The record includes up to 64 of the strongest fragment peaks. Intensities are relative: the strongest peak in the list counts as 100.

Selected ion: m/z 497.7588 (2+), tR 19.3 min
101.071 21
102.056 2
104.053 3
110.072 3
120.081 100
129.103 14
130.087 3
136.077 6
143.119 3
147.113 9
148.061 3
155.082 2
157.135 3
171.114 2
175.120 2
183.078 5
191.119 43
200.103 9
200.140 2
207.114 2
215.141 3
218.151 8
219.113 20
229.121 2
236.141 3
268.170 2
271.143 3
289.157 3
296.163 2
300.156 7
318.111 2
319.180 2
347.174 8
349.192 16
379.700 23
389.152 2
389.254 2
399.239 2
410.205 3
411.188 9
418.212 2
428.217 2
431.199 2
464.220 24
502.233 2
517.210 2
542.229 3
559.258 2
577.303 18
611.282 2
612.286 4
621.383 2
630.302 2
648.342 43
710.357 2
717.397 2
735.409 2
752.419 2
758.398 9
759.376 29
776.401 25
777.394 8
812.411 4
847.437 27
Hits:
1. FAQAIDMAK | near certain
PTMs: none | Precursor error: +7.7 ppm | Intensity explained: 83% | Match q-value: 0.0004 | Protein: Acetyl-CoA carboxylase, carboxyltransferase component (SAMN02745219_00002, A0A1M6A4P3) | Position in protein: 107-115 | Precursor neutral mass: 993.503 Da
What each peak is: 101.071 = imm(Q), 104.053 = imm(M), 120.081 = imm(F), 129.103 = y1-H2O, 130.087 = y1-NH3, 147.113 = y1, 191.119 = a2, 200.103 = internal-AQ, 200.140 = y2-H2O, 218.151 = y2, 219.113 = b2, 229.121 = internal-ID, 271.143 = internal-AQA, 289.157 = y5++, 300.156 = internal-AID, 318.111 = internal-DMA, 319.180 = a3, 347.174 = b3, 349.192 = y3, 379.700 = y7-H2O++, 418.212 = b4, 428.217 = internal-QAID, 431.199 = internal-AIDM, 464.220 = y4, 577.303 = y5, 648.342 = y6, 758.398 = y7-H2O, 759.376 = y7-NH3, 776.401 = y7, 847.437 = y8

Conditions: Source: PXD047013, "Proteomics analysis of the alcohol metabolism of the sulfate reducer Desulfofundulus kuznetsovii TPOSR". Sample species: Desulfofundulus sp. TPOSR. Sample conditions: strain: TPOSR (DSM 110707); genome: GCF_011393055.1; material: cells; treatment: methanol (20 mM) as electron donor; time: mid-exponential phase. The digest was prepared with trypsin. Setup: Orbitrap Exploris 480, HCD.